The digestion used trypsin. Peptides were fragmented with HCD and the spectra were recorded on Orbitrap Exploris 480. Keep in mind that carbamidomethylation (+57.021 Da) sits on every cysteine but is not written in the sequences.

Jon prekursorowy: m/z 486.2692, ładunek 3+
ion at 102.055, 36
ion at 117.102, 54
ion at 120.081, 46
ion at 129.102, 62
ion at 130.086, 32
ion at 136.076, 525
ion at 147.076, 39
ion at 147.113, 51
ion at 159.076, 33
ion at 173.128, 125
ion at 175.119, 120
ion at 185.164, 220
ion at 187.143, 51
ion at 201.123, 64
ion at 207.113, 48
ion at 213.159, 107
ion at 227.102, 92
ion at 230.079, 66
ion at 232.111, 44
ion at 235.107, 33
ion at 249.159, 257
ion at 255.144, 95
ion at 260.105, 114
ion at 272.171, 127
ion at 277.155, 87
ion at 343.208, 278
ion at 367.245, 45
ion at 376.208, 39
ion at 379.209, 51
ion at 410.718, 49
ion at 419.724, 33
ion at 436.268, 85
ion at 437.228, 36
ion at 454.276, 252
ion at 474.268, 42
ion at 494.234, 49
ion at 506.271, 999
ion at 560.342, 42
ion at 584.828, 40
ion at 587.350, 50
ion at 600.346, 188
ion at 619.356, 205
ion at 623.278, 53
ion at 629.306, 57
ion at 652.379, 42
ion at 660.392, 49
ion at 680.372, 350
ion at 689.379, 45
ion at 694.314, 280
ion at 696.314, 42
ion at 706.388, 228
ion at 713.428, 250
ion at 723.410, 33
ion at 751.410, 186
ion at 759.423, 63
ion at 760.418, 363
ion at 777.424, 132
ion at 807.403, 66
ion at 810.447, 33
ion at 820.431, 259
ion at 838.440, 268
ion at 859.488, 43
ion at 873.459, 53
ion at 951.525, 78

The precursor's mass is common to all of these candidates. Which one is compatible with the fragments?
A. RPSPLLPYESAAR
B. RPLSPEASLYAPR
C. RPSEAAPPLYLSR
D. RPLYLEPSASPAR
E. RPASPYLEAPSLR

B - RPLSPEASLYAPR.

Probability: 99%
Peak identities: 506.271 = y4, 136.076 = imm. Y, 680.372 = b6, 343.208 = y3, 838.440 = b8, 820.431 = b8-H2O, 249.159 = int LY-CO, 454.276 = b4, 706.388 = y6, 619.356 = y5, 751.410 = b7, 777.424 = y7, 272.171 = y2, 173.128 = int LS-CO, 175.119 = y1, 255.144 = y2-NH3, 227.102 = int PE, 277.155 = int LY, 436.268 = b4-H2O, 951.525 = b9, 201.123 = int LS, 410.718 = b8-H2O^2+, 207.113 = int YA-CO, 367.245 = b3, 652.379 = a6, 376.208 = b7^2+, 102.055 = imm. E, 810.447 = a8, 235.107 = int YA, 723.410 = a7, 419.724 = b8^2+, 159.076 = int AS
Likely interfering peptide: LVAEIGGVSK/2 at m/z 486.79, with 147.113 = y1, 213.159 = b2, 560.342 = y6, 689.379 = y7, 760.418 = y8, 859.488 = y9